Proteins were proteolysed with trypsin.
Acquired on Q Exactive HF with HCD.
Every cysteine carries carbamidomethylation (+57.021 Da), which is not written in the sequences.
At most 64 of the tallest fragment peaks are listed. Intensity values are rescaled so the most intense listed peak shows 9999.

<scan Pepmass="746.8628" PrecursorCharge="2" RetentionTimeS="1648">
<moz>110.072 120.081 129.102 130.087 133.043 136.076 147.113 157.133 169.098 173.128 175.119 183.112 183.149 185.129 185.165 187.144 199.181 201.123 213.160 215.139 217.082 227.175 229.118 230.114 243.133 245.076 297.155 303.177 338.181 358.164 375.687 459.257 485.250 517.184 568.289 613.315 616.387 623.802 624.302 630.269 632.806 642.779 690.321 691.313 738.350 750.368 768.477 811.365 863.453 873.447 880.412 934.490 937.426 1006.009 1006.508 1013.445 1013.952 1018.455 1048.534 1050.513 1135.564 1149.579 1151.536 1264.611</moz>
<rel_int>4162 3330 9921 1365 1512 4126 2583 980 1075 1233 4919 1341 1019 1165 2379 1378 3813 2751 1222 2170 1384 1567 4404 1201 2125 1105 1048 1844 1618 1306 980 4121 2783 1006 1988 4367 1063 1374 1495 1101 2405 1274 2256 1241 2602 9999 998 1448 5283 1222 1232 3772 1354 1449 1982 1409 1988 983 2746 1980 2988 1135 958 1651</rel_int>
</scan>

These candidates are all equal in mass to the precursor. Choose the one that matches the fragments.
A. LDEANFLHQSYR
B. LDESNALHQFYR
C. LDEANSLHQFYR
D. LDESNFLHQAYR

Option B. b and y ions matched: 9 for A, 17 for B, 15 for C and 11 for D.

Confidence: confident, 99%
Explained peaks: 175.12 is y1, 338.18 is y2, 485.25 is y3, 613.32 is y4, 750.37 is y5, 863.45 is y6, 934.49 is y7, 1048.53 is y8, 1135.56 is y9, 568.29 is y9(2+), 1264.61 is y10, 632.81 is y10(2+), 690.32 is y11(2+), 229.12 is b2, 358.16 is b3, 630.27 is b6, 880.41 is b8, 623.80 is y10-18(2+), 624.30 is y10-17(2+), 201.12 is a2, 738.35 is precursor-17(2+), 157.13 is AL-28 internal, 185.13 is AL internal, 217.08 is ES internal, 245.08 is DE internal, 110.07 is imm(H), 120.08 is imm(F), 136.08 is imm(Y)